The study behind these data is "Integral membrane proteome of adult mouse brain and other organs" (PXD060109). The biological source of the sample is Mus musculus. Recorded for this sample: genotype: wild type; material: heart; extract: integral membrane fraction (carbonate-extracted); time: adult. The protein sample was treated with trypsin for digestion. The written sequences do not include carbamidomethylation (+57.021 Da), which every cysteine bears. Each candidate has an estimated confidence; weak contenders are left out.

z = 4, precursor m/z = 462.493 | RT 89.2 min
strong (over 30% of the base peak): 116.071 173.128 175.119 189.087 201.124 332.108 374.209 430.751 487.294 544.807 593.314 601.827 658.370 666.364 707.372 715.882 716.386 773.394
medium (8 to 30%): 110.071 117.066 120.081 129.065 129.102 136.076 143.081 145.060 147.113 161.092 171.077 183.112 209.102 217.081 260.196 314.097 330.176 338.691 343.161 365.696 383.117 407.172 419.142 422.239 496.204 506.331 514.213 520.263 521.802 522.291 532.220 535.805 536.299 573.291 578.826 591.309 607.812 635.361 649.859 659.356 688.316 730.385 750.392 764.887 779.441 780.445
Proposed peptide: LSTDDLNS[+27.9949]LIAHAHRR
Probability: 0.90
Modified residues: formylation on S8; Calculated mass: 1845.9446 Da; Source protein: MICOS complex subunit Mic60 (Immt, Q8CAQ8); Taxon: Mus musculus; Residues whose order the peaks leave open: L1-S2, H12-R15
Peak identities: imm H 110.071, int ST-CO 161.092, int ST-H2O 171.077, a2 173.128, y1 175.119, b2-H2O 183.112, int ST 189.087, b2 201.124, int AH 209.102, int TD 217.081, int TDD-H2O 314.097, y5-NH3 2+ 330.176, int TDD 332.108, y5 2+ 338.691, int DLN 343.161, y6-NH3 2+ 365.696, y6 2+ 374.209, int STDD 419.142, y7-NH3 2+ 422.239, y7 2+ 430.751, y8 2+ 487.294, b5-H2O 514.213, y4-NH3 522.291, b5 532.220, y9-H2O 2+ 535.805, y9 2+ 544.807, y10-NH3 2+ 593.314, y10 2+ 601.827, y11-NH3 2+ 649.859, y11 2+ 658.370, y12-NH3 2+ 707.372, y12 2+ 715.882, y12 2+ isotope 716.386, y6-NH3 730.385, y13-NH3 2+ 764.887, y13 2+ 773.394